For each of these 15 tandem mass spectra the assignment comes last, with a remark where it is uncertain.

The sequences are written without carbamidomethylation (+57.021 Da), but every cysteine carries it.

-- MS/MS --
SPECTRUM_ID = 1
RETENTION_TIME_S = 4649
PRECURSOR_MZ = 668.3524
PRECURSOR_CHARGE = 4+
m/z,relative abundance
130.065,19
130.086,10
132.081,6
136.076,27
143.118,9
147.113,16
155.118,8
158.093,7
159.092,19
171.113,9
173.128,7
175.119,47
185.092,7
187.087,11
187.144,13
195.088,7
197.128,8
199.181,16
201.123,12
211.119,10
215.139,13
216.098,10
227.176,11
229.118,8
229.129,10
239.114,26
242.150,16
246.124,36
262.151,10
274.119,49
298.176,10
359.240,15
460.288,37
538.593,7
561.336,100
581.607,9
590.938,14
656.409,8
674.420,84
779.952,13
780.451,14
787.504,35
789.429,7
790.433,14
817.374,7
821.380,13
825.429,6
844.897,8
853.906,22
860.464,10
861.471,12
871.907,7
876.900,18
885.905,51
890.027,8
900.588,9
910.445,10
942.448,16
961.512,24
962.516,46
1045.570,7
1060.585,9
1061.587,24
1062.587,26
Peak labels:
y(1)	175.119
y(3)	359.240
y(4)	460.288
y(5)	561.336
y(6)	674.420
y(7)	787.504
y(8)	900.588
b(2)	239.114
b(13)²⁺	821.380
b(14)²⁺	885.905
b(14)³⁺	590.938
b(15)²⁺	942.448
y(1)-NH3	158.093
y(2)-NH3	229.129
y(6)-H2O	656.409
b(14)-H2O²⁺	876.900
a(2)	211.119
internal-LT-CO	187.144
internal-LT-H2O	197.128
internal-LL-CO	199.181
internal-LT	215.139
internal-TN	216.098
internal-LL	227.176
imm Y	136.076
imm W	159.092
Ranked matches: {"HTNYTM[Oxidation]EHIRVGWELLLTTIAR": "90%"}

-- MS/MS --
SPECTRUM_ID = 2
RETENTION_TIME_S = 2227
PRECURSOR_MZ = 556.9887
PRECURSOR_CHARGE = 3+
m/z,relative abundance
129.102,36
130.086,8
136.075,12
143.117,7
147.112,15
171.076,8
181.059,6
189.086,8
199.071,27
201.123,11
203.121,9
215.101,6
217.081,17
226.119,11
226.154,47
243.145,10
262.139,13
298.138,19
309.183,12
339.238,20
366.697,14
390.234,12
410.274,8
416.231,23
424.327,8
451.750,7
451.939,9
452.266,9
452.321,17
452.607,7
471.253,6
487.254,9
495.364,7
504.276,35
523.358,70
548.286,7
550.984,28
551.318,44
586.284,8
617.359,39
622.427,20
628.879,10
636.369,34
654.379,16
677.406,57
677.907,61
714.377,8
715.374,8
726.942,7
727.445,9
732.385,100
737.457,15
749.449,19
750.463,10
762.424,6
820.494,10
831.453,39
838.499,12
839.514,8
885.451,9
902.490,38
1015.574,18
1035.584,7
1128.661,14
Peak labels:
y(1)	147.112
y(2)	262.139
y(3)	390.234
y(4)	504.276
y(5)	617.359
y(5)²⁺	309.183
y(6)	732.385
y(6)²⁺	366.697
y(7)	831.453
y(7)²⁺	416.231
y(8)	902.490
y(8)²⁺	451.750
y(9)	1015.574
y(10)	1128.661
y(1)-H2O	129.102
y(1)-NH3	130.086
y(4)-NH3	487.254
y(6)-H2O	714.377
p-H2O³⁺	550.984
internal-VD	215.101
internal-NK	243.145
internal-DINK	471.253
p-H2O³⁺ 13C	551.318
Ranked matches: {"[Carbamyl]-AAGAARIIAVDINKDK": "90%"}

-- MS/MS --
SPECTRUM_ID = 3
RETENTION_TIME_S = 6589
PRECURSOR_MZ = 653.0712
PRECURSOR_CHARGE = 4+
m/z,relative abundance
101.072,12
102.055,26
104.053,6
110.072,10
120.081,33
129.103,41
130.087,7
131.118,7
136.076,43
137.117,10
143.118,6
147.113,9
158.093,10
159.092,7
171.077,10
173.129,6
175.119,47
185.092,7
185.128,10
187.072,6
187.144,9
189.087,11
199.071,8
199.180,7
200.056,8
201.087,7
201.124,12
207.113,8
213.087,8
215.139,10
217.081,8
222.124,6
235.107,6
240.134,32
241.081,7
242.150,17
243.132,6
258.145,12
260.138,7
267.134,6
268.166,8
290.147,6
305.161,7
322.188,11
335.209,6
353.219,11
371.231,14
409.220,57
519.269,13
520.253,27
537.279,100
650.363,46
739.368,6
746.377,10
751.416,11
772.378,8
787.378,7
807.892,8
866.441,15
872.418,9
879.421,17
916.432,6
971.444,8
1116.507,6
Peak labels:
y(1)	175.119
y(2)	322.188
y(3)	409.220
y(4)	537.279
y(5)	650.363
y(6)	751.416
y(7)	866.441
b(2)	258.145
b(3)	371.231
b(12)²⁺	772.378
b(13)²⁺	807.892
b(14)²⁺	872.418
y(1)-NH3	158.093
y(2)-NH3	305.161
y(4)-H2O	519.269
y(4)-NH3	520.253
y(4)-H2O²⁺	260.138
b(2)-H2O	240.134
b(3)-H2O	353.219
b(6)-H2O	739.368
b(16)-H2O²⁺	971.444
a(1)	102.055
internal-TL-CO	187.144
internal-N[Deamidated]T-CO	189.087
internal-N[Deamidated]T-H2O	199.071
internal-EA	201.087
internal-SF-CO	207.113
internal-TL	215.139
internal-N[Deamidated]T	217.081
internal-SF	235.107
internal-LQ	242.150
imm Q	101.072
imm M	104.053
imm F	120.081
Ranked matches: {"EKLQEEMLQREEAEN[Deamidated]TLQSFR": "98%"}

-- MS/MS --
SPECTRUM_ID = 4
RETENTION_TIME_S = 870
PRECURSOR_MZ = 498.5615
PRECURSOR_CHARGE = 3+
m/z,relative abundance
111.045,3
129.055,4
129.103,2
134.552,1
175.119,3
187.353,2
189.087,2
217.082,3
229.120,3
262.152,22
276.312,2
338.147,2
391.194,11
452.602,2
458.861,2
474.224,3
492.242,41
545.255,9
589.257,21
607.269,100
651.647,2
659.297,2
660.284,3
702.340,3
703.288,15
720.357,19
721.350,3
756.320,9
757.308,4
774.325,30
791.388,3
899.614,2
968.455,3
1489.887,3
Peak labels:
y(1)	175.119
y(2)	262.152
y(3)	391.194
y(4)	492.242
y(5)	607.269
y(6)	720.357
y(7)	791.388
b(6)	703.288
b(7)	774.325
b(12)²⁺	660.284
y(5)-H2O	589.257
y(6)-H2O	702.340
b(7)-H2O	756.320
b(7)-NH3	757.308
internal-SE-CO	189.087
internal-SE	217.082
internal-ID	229.120
Ranked matches: {"N[Deamidated]NKSEEAIDTESR": "65%", "NN[Deamidated]KSEEAIDTESR": "35%"}

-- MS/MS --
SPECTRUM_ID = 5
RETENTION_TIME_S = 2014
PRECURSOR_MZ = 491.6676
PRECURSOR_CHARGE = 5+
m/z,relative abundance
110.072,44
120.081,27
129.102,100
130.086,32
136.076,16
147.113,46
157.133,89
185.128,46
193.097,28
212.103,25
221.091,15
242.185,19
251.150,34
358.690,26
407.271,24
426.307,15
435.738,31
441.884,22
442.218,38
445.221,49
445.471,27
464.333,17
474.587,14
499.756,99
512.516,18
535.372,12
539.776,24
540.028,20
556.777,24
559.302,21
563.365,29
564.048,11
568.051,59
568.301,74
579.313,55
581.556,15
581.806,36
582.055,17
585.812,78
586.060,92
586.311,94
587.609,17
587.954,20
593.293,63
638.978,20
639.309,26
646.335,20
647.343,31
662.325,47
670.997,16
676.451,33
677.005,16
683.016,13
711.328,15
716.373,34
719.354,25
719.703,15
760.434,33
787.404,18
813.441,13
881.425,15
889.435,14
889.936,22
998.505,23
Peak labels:
y(1)	147.113
y(5)	579.313
y(6)	716.373
y(6)²⁺	358.690
y(7)	787.404
y(9)	998.505
y(9)²⁺	499.756
y(10)²⁺	556.777
y(12)²⁺	662.325
y(12)³⁺	441.884
y(13)²⁺	719.354
y(16)²⁺	889.435
y(16)³⁺	593.293
y(17)³⁺	638.978
b(2)	185.128
b(4)	426.307
b(6)	676.451
b(19)³⁺	683.016
y(1)-H2O	129.102
y(1)-NH3	130.086
y(2)-H2O	242.185
a(2)	157.133
internal-NP	212.103
internal-LH	251.150
imm H	110.072
imm F	120.081
y(12)³⁺ 13C	442.218
y(17)³⁺ 13C	639.309
y(16)²⁺ 13C	889.936
Ranked matches: {"LALKLHPDKNPNNPNAHGDFLK selected as M+1": "90%"}

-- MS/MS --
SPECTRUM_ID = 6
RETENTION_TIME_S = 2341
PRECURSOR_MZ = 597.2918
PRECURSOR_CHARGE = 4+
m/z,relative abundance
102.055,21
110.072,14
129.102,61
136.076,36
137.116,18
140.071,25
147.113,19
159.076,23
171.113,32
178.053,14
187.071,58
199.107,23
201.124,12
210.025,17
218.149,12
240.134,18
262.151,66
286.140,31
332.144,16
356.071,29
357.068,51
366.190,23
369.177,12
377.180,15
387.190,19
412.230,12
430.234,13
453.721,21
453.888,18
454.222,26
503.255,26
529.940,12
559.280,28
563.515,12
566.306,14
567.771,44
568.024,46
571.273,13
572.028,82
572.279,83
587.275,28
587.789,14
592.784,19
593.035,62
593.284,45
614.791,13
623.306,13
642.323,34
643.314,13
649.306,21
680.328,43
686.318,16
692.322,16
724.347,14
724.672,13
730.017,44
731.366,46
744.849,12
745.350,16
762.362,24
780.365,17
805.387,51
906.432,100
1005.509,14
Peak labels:
y(2)	262.151
y(3)	377.180
y(6)	731.366
y(6)²⁺	366.190
y(7)²⁺	430.234
y(9)²⁺	559.280
y(10)²⁺	623.306
y(11)²⁺	680.328
y(11)³⁺	453.888
y(12)²⁺	744.849
y(13)²⁺	780.365
y(16)³⁺	649.306
y(17)³⁺	692.322
y(18)³⁺	730.017
y(19)³⁺	762.362
y(19)⁴⁺	572.028
b(2)	199.107
b(10)²⁺	571.273
y(10)-NH3²⁺	614.791
a(2)	171.113
p-H2O⁴⁺	592.784
p-NH3⁴⁺	593.035
internal-EKE-H2O	369.177
internal-EKE	387.190
imm E	102.055
y(11)³⁺ 13C	454.222
y(19)⁴⁺ 13C	572.279
p-NH3⁴⁺ 13C	593.284
y(12)²⁺ 13C	745.350
Ranked matches: {"TPLEKEEAENQEEKPEKN[Deamidated]SR": "99%"}

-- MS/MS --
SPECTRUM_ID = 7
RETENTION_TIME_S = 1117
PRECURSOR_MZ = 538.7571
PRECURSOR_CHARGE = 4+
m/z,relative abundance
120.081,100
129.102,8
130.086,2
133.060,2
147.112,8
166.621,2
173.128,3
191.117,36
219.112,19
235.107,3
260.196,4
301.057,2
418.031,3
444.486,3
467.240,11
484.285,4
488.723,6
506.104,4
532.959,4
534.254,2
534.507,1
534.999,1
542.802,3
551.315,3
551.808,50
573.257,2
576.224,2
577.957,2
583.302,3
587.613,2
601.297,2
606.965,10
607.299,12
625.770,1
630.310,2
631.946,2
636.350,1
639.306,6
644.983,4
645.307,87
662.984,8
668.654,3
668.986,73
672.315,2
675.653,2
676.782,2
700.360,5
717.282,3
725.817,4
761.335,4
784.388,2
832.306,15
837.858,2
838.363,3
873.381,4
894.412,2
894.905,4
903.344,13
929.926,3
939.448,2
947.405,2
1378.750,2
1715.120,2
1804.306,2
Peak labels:
y(1)	147.112
y(2)	260.196
y(4)	484.285
y(9)²⁺	551.808
y(14)³⁺	577.957
y(15)³⁺	606.965
y(16)³⁺	645.307
y(17)³⁺	668.986
b(2)	219.112
y(1)-H2O	129.102
y(1)-NH3	130.086
y(9)-H2O²⁺	542.802
a(2)	191.117
p-H2O⁴⁺	534.254
p-NH3⁴⁺	534.507
imm F	120.081
y(15)³⁺ 13C	607.299
Ranked matches: {"FADSDQDRDPHRLN[Deamidated]SHLK": "70%", "FADSDQ[Deamidated]DRDPHRLNSHLK": "20%"}

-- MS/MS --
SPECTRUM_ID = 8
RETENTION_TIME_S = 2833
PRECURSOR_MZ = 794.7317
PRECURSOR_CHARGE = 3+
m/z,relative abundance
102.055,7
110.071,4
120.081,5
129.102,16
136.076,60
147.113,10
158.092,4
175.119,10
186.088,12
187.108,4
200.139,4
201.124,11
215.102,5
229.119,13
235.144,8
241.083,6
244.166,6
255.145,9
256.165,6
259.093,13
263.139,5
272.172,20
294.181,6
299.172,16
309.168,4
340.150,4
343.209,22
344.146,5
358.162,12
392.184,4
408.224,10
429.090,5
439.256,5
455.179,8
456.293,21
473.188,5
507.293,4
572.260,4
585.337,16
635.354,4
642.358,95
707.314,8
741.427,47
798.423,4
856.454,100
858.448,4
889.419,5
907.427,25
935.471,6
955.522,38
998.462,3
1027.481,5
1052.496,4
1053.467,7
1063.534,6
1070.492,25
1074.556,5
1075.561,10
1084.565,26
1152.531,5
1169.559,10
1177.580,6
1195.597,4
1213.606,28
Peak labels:
y(1)	175.119
y(2)	272.172
y(3)	343.209
y(4)	456.293
y(5)	585.337
y(6)	642.358
y(7)	741.427
y(8)	856.454
y(9)	955.522
y(10)	1084.565
y(11)	1213.606
b(2)	309.168
b(6)	707.314
b(8)	907.427
b(9)	1070.492
b(10)	1169.559
y(1)-NH3	158.092
y(2)-NH3	255.145
y(11)-H2O	1195.597
b(8)-H2O	889.419
b(9)-NH3	1053.467
b(10)-NH3	1152.531
internal-VD-CO	187.108
internal-SL	201.124
internal-VD	215.102
internal-VE	229.119
internal-YV-CO	235.144
internal-EE-H2O	241.083
internal-EE	259.093
internal-YV	263.139
internal-VEE-H2O	340.150
internal-EVD	344.146
internal-VEE	358.162
internal-YVE	392.184
internal-EEVD	473.188
imm E	102.055
imm H	110.071
imm Y	136.076
Ranked matches: {"[Carbamyl]-KHPDADSLYVEEVDVGEIAPR": "99%"}

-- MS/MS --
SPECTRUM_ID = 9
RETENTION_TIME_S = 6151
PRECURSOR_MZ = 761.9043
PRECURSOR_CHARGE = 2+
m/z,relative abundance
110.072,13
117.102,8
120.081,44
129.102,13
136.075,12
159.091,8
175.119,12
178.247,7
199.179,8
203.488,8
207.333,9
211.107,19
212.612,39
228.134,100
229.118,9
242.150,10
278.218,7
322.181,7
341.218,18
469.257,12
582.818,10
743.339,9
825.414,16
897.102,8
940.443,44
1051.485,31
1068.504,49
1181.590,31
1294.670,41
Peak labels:
y(1)	175.119
y(2)	322.181
y(3)	469.257
y(6)	825.414
y(7)	940.443
y(8)	1068.504
y(9)	1181.590
y(10)	1294.670
b(2)	228.134
b(3)	341.218
y(8)-NH3	1051.485
b(2)-NH3	211.107
internal-DL	229.118
internal-QL	242.150
imm F	120.081
Ranked matches: {"VQLLQDLQDFFR selected as M+1": "90%"}

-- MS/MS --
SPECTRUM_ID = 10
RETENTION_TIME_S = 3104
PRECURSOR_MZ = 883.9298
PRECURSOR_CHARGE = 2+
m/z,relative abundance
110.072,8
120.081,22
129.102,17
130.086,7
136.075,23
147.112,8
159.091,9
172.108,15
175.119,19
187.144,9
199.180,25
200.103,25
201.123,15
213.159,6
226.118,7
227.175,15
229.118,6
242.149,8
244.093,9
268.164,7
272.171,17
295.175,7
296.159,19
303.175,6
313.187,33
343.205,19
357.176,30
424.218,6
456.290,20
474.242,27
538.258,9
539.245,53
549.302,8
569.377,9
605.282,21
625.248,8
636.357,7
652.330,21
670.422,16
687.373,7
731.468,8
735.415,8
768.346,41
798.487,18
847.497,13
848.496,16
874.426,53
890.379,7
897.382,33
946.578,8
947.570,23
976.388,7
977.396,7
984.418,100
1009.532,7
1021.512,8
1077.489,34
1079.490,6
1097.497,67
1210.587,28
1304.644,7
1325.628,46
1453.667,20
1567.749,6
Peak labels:
y(1)	175.119
y(3)	303.175
y(5)	474.242
y(6)	605.282
y(7)	768.346
y(8)	897.382
y(9)	984.418
y(10)	1097.497
y(11)	1210.587
y(13)	1453.667
b(2)	200.103
b(3)	313.187
y(10)-H2O	1079.490
b(3)-H2O	295.175
b(3)-NH3	296.159
b(4)-NH3	424.218
b(5)-H2O	538.258
b(5)-NH3	539.245
b(6)-NH3	652.330
a(2)	172.108
p-H2O²⁺	874.426
internal-LL-CO	199.180
internal-LS	201.123
internal-LL	227.175
internal-DL	229.118
internal-LQ	242.149
internal-QD	244.093
internal-LQD	357.176
imm Y	136.075
Ranked matches: {"QALQDLLSEYMGNAGR selected as M+1": "90%"}

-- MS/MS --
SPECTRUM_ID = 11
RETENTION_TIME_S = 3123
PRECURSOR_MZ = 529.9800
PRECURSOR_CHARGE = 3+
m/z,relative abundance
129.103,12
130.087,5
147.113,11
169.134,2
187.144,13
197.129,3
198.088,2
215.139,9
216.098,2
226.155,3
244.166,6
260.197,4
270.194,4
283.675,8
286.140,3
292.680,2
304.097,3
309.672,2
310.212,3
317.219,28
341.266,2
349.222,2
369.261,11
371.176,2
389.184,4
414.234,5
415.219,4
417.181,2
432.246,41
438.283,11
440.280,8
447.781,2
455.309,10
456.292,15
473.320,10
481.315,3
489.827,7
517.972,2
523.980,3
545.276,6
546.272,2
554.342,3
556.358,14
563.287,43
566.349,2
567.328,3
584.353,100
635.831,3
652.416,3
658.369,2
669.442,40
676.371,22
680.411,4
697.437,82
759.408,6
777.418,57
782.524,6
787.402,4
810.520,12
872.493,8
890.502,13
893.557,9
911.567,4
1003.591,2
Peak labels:
y(1)	147.113
y(2)	260.197
y(3)	317.219
y(4)	432.246
y(5)	563.287
y(6)	676.371
y(7)	777.418
y(8)	890.502
y(9)	1003.591
b(2)	270.194
b(3)	369.261
b(4)	456.292
b(5)	584.353
b(5)²⁺	292.680
b(6)	697.437
b(6)²⁺	349.222
b(7)	810.520
b(8)	911.567
y(1)-H2O	129.103
y(1)-NH3	130.087
y(4)-H2O	414.234
y(4)-NH3	415.219
y(5)-H2O	545.276
y(7)-H2O	759.408
y(8)-H2O	872.493
b(4)-H2O	438.283
b(5)-NH3	567.328
b(5)-H2O²⁺	283.675
b(6)-NH3	680.411
b(8)-H2O	893.557
a(3)	341.266
a(5)	556.358
a(6)	669.442
a(7)	782.524
internal-LT-CO	187.144
internal-LT-H2O	197.129
internal-SQ-H2O	198.088
internal-LT	215.139
internal-SQ	216.098
internal-DGL	286.140
internal-MDG	304.097
internal-LMDG	417.181
Ranked matches: {"RIVSQLLTLMDGLK selected as M+1": "90%"}

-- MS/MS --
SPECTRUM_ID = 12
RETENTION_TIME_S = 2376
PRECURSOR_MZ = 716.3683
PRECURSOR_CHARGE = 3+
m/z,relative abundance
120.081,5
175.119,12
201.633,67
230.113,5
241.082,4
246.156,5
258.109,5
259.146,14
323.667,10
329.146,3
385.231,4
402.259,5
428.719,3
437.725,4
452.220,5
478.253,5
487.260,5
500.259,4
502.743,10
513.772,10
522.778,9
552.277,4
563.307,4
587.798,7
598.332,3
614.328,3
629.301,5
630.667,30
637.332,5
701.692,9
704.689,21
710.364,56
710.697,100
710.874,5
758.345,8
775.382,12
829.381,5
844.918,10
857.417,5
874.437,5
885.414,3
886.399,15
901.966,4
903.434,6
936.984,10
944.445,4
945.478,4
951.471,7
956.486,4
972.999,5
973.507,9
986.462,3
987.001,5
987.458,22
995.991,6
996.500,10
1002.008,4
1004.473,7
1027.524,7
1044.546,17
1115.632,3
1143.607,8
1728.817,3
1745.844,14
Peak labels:
y(1)	175.119
y(2)	246.156
y(3)	402.259
y(3)²⁺	201.633
y(4)²⁺	259.146
y(5)²⁺	323.667
y(6)	775.382
y(8)	903.434
y(8)²⁺	452.220
y(9)	1004.473
y(9)²⁺	502.743
y(10)²⁺	552.277
y(11)²⁺	587.798
y(12)²⁺	637.332
y(17)³⁺	630.667
b(2)	258.109
b(3)	329.146
b(5)	598.332
b(7)	874.437
b(7)²⁺	437.725
b(8)	973.507
b(8)²⁺	487.260
b(9)	1044.546
b(9)²⁺	522.778
b(10)	1143.607
b(16)	1745.844
b(17)²⁺	951.471
b(18)²⁺	987.001
y(3)-NH3	385.231
y(4)-NH3	500.259
y(5)-NH3	629.301
y(6)-NH3	758.345
y(7)-NH3	829.381
y(8)-H2O	885.414
y(8)-NH3	886.399
y(9)-H2O	986.462
y(9)-NH3	987.458
y(15)-NH3²⁺	844.918
y(17)-NH3²⁺	936.984
b(2)-NH3	241.082
b(7)-NH3	857.417
b(7)-H2O²⁺	428.719
b(8)-NH3	956.486
b(8)-H2O²⁺	478.253
b(9)-NH3	1027.524
b(9)-H2O²⁺	513.772
b(10)-H2O²⁺	563.307
b(11)-NH3²⁺	614.328
b(16)-NH3	1728.817
a(2)	230.113
p-H2O³⁺	710.364
p-NH3³⁺	710.697
imm F	120.081
Ranked matches: {"QEALREFVAVTGAEEDRAR": "99%"}

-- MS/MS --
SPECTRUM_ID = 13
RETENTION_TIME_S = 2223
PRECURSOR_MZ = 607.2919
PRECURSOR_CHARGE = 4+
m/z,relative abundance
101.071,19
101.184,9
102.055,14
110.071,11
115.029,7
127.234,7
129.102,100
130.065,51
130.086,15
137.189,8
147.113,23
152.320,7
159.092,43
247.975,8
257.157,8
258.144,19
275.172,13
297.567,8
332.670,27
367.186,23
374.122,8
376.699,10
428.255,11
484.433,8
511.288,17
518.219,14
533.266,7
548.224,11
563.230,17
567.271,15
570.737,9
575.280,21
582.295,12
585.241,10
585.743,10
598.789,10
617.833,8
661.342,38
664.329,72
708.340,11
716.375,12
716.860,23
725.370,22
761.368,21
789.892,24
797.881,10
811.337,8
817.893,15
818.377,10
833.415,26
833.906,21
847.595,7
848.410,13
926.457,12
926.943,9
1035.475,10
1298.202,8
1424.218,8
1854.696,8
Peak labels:
y(1)	147.113
y(2)	275.172
y(4)	567.271
y(5)	664.329
y(5)²⁺	332.670
y(10)²⁺	617.833
y(11)²⁺	661.342
y(12)²⁺	725.370
y(13)²⁺	789.892
y(14)²⁺	833.415
y(15)²⁺	926.457
b(4)	428.255
b(5)	575.280
b(6)	761.368
b(7)	848.410
b(14)²⁺	817.893
y(1)-H2O	129.102
y(1)-NH3	130.086
y(2)-NH3	258.144
y(12)-H2O²⁺	716.375
y(12)-NH3²⁺	716.860
b(5)-CH4SO	511.288
imm Q	101.071
imm E	102.055
imm W	159.092
Ranked matches: {"KLGEM[Oxidation]WSEQSAKDKQPYEQK": "90%"}

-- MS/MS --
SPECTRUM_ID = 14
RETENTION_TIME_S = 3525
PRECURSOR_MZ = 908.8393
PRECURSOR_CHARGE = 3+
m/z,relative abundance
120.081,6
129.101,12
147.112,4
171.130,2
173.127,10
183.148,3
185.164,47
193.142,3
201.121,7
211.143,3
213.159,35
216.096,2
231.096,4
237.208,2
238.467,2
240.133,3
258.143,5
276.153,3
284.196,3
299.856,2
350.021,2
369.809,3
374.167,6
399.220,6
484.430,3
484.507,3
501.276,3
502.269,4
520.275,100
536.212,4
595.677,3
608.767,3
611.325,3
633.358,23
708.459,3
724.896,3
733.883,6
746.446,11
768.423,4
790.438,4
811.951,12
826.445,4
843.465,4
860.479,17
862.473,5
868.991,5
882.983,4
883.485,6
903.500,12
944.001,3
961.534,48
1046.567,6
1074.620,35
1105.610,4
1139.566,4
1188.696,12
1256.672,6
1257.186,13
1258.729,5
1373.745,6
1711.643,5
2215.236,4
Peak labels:
y(1)	147.112
y(2)	276.153
y(4)	520.275
y(5)	633.358
y(6)	746.446
y(7)	860.479
y(8)	961.534
y(9)	1074.620
y(11)	1258.729
y(12)	1373.745
y(22)²⁺	1256.672
b(2)	213.159
b(3)	284.196
b(4)	399.220
b(13)²⁺	733.883
b(19)²⁺	1046.567
y(1)-H2O	129.101
y(2)-H2O	258.143
y(4)-H2O	502.269
y(7)-NH3	843.465
b(11)-NH3²⁺	611.325
a(2)	185.164
internal-SL-CO	173.127
internal-LP-CO	183.148
internal-SL	201.121
internal-LP	211.143
internal-TN	216.096
internal-PFE	374.167
imm F	120.081
Ranked matches: {"LVADFMAKKFSLDALITNILPFEK": "99%"}

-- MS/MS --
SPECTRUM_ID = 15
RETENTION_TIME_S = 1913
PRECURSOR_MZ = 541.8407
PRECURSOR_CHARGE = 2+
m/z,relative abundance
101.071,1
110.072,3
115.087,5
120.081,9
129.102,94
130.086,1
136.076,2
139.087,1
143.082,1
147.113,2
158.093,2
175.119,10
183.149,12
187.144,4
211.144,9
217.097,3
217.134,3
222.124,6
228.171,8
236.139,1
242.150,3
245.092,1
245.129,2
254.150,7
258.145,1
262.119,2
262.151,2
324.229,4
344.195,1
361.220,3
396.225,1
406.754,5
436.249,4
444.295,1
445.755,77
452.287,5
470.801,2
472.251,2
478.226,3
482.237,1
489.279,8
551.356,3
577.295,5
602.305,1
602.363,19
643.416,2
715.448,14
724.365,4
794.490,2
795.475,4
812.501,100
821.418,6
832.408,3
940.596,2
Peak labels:
y(1)	175.119
y(2)	262.151
y(3)	361.220
y(4)	489.279
y(5)	602.363
y(6)	715.448
y(7)	812.501
y(7)²⁺	406.754
y(8)	940.596
y(8)²⁺	470.801
b(1)	143.082
y(1)-NH3	158.093
y(3)-NH3	344.195
y(4)-NH3	472.251
y(4)-H2O²⁺	236.139
y(7)-H2O	794.490
y(7)-NH3	795.475
b(2)-NH3	254.150
a(1)	115.087
internal-PL-CO	183.149
internal-PL	211.144
internal-LQ	242.150
internal-PLL	324.229
internal-PLLQ	452.287
internal-PLLQV	551.356
imm Q	101.071
Ranked matches: {"[Carbamyl]-VKPLLQVSR": "99%"}

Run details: The sample comes from Homo sapiens. Cleaved with trypsin. Fragmentation used: HCD.